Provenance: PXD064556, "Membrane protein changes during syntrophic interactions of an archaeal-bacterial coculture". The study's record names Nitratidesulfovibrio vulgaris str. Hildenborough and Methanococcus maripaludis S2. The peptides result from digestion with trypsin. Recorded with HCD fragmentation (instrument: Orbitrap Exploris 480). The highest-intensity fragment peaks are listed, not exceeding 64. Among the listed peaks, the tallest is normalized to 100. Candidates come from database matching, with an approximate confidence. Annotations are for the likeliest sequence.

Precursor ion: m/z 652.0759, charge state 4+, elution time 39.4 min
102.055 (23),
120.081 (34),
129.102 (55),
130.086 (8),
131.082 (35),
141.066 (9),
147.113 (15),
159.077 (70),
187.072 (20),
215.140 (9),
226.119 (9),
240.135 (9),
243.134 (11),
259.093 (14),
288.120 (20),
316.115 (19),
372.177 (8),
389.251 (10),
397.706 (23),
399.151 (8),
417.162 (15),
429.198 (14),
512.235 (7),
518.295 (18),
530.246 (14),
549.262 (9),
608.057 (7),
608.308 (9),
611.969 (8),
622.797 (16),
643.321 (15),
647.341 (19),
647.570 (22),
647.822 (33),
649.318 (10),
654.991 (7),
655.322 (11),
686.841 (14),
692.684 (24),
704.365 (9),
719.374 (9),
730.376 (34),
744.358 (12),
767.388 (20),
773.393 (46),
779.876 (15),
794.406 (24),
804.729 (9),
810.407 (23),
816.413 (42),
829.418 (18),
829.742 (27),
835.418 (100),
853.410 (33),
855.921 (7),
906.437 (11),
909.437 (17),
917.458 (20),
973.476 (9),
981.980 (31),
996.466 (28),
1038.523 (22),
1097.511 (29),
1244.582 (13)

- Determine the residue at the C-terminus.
  K, that is, lysine.

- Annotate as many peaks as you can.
    147.113 y1
  389.251 y3
  518.295 y4
  647.341 y5
  794.406 y6
  397.706 y6^2
  909.437 y7
  996.466 y8
  1097.511 y9
  549.262 y9^2
  1244.582 y10
  622.797 y10^2
  686.841 y11^2
  744.358 y12^2
  779.876 y13^2
  853.410 y14^2
  917.458 y15^2
  611.969 y15^3
  981.980 y16^2
  654.991 y16^3
  1038.523 y17^2
  692.684 y17^3
  730.376 y18^3
  773.393 y19^3
  816.413 y20^3
  835.418 y21^3
  159.077 b2
  288.120 b3
  417.162 b4
  530.246 b5
  906.437 b16^2
  129.102 y1-H2O
  130.086 y1-NH3
  973.476 y16-NH3^2
  141.066 b2-H2O
  399.151 b4-H2O
  512.235 b5-H2O
  608.308 b11-H2O^2
  131.082 a2
  647.570 precursor-H2O^4
  647.822 precursor-NH3^4
  187.072 internal GE
  215.140 internal EL-CO
  243.134 internal EL
  259.093 internal EE
  316.115 internal GEE
  372.177 internal EEL
  429.198 internal GEEL
  102.055 Imm-E
  120.081 Imm-F
  655.322 y16^3 13C

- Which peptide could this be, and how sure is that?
  1. TGEELIEKFADKFTSDFEENKK (99%)

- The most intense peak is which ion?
  The ion y21^3 gives the peak at m/z 835.418; it corresponds to the last 21 residues (GEELIEKFADKFTSDFEENKK), charge 3+.

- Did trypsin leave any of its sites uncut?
  missed=3; after K8, K12 and K21.

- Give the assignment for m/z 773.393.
  m/z 773.393 is y19^3: the last 19 residues (ELIEKFADKFTSDFEENKK), charge 3+.

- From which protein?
  Small ribosomal subunit protein eS17 (rps17e, Q6LZP7, Methanococcus maripaludis), residues 12 to 33.